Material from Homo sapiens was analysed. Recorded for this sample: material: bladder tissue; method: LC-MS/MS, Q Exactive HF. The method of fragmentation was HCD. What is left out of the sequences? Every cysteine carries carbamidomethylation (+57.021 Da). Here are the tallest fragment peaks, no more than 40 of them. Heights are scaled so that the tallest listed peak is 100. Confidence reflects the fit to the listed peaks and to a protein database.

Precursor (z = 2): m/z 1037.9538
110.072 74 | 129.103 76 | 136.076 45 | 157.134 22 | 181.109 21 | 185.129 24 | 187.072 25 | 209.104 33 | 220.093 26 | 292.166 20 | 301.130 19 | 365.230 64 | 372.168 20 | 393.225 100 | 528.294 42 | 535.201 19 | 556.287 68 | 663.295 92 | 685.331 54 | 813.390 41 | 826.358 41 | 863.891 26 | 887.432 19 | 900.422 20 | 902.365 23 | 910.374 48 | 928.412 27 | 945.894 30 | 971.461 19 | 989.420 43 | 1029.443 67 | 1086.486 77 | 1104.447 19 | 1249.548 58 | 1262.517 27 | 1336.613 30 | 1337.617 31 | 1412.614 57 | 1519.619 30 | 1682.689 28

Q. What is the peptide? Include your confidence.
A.
1. AIAHYEQSADYYKGEESN (confidence 99%)

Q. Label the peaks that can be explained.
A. 220.09 y2 | 535.20 y5 | 663.30 y6 | 826.36 y7 | 989.42 y8 | 1104.45 y9 | 1262.52 y11 | 1519.62 y13 | 1682.69 y14 | 910.37 y15^2 | 945.89 y16^2 | 185.13 b2 | 393.23 b4 | 556.29 b5 | 685.33 b6 | 813.39 b7 | 900.42 b8 | 971.46 b9 | 1086.49 b10 | 1249.55 b11 | 1412.61 b12 | 863.89 b15^2 | 928.41 b16^2 | 157.13 a2 | 365.23 a4 | 528.29 a5 | 1029.44 precursor-NH3^2 | 181.11 internal AH-CO | 187.07 internal AD | 209.10 internal AH | 292.17 internal YK | 301.13 internal HY | 372.17 internal AHY | 110.07 imm(H) | 136.08 imm(Y)

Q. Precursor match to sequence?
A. Taking 1037.9531 as the calculated m/z, the error equals +0.7 ppm.

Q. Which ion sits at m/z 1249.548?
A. Ion: b11. m/z: 1249.548. Corresponds to the first 11 residues (AIAHYEQSADY), charge 1+.

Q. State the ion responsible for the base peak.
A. The identity of the m/z 393.225 peak is b4: the first 4 residues (AIAH), charge 1+.